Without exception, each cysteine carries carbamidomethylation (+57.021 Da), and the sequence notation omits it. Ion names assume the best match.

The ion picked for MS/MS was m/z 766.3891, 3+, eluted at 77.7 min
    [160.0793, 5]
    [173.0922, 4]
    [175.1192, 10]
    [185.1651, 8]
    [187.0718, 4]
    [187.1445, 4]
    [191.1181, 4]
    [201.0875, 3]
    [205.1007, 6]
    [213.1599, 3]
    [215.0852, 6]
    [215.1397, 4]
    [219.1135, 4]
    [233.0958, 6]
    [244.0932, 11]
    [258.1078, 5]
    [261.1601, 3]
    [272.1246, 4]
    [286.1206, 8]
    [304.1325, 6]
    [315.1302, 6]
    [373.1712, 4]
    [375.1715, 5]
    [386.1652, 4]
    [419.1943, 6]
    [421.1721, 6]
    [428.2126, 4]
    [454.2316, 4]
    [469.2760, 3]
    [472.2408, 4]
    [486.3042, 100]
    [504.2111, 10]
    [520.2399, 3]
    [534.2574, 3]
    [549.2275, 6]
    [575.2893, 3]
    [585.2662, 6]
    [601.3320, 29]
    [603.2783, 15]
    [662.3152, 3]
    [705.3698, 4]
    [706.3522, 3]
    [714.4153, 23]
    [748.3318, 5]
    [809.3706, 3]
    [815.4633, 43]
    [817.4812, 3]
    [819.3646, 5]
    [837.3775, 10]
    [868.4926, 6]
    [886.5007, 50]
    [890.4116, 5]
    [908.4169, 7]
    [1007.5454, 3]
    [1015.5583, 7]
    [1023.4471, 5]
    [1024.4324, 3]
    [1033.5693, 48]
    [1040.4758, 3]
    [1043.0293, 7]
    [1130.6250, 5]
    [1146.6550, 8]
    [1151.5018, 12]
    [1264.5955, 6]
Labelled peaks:
173.0922: int(TA)
175.1192: y1
187.0718: int(AD)
187.1445: int(TL-CO)
191.1181: int(FA-CO)
201.0875: int(AE)
205.1007: a2
215.0852: b2-H2O
215.1397: int(TL)
219.1135: int(FA)
233.0958: b2
244.0932: int(DQ)
258.1078: int(AAD)
261.1601: int(LF)
272.1246: int(AAE)
286.1206: b3-H2O
304.1325: b3
315.1302: int(ADQ)
373.1712: int(TAAE)
375.1715: b4
386.1652: int(AADQ)
421.1721: int(YAAD)
428.2126: int(ADQL)
469.2760: y4-NH3
486.3042: y4
504.2111: b5
575.2893: a6
585.2662: b6-H2O
601.3320: y5
603.2783: b6
714.4153: y6
748.3318: b7-H2O
815.4633: y7
819.3646: b8-H2O
837.3775: b8
868.4926: y8-H2O
886.5007: y8
890.4116: b9-H2O
908.4169: b9
1015.5583: y9-H2O
1023.4471: b10
1033.5693: y9
1146.6550: y10
1151.5018: b11
1264.5955: b12
Candidate sequences:
1. MTAAEVYAADQLFATLDPTLR: confident
PTMs: none
Calculated monoisotopic mass: 2296.1409 Da
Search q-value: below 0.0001
Measured neutral mass: 2296.145 Da
Stretches of unproven order: M1-T2, Y7-A8, P18-L20

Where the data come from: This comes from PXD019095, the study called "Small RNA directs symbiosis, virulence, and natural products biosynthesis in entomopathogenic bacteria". Sample: Photorhabdus laumondii. The proteins were cleaved with trypsin. Recorded on Q Exactive.